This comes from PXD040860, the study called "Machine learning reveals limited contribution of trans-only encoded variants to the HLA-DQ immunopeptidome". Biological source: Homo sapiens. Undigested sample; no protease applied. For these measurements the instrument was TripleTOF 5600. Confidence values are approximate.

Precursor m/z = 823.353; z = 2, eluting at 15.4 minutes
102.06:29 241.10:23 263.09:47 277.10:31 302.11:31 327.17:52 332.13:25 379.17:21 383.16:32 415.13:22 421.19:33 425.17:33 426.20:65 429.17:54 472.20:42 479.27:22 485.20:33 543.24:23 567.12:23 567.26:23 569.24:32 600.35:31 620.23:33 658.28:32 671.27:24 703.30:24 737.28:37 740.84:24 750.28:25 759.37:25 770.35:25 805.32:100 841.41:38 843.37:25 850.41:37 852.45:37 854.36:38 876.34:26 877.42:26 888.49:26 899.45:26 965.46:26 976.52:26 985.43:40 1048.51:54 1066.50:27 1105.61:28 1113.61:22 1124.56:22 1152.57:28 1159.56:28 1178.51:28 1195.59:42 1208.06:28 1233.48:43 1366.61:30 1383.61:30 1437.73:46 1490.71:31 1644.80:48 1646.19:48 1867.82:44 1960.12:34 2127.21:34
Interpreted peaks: 102.06 immonium E, 263.09 y2, 302.11 y3-H2O, 426.20 internal APQE, 429.17 internal PDTD, 770.35 b7, 805.32 y7, 841.41 b8, 876.34 y8, 1048.51 b10-H2O, 1066.50 b10, 1178.51 b11-NH3, 1195.59 b11, 1366.61 b13-NH3, 1383.61 b13
Possible sequences:
- VIEPDTDAPQEMGDE [0.90]
Modified residues: none; Cleavages seen: 5 of 14; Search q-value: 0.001; Residues whose order the peaks leave open: V1-D7, P9-Q10, M12-G13, D14-E15